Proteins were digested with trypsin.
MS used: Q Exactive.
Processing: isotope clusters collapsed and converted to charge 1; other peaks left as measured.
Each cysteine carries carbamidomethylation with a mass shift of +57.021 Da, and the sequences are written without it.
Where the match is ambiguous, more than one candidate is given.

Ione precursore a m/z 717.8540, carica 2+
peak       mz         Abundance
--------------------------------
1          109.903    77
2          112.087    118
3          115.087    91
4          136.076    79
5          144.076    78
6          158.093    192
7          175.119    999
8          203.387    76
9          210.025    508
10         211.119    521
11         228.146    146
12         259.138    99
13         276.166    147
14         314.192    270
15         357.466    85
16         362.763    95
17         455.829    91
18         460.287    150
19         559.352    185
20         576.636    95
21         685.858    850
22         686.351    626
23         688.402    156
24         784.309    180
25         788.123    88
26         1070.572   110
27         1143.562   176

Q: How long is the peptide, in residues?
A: 12 residues in total.

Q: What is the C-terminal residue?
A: R (arginine).

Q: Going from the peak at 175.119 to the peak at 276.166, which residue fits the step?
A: The match is threonine (T): gap 101.047, residue mass 101.048.

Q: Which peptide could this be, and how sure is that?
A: ARNM[Oxidation]EEEVAITR
How sure: 0.99

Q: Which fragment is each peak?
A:
112.087 R-NH3 immonium
158.093 y1-NH3
175.119 y1
211.119 b2-NH3
228.146 b2
259.138 y2-NH3
276.166 y2
314.192 a3
460.287 y4
559.352 y5
685.858 parent-CH4SO²⁺
688.402 y6
1143.562 y10-CH4SO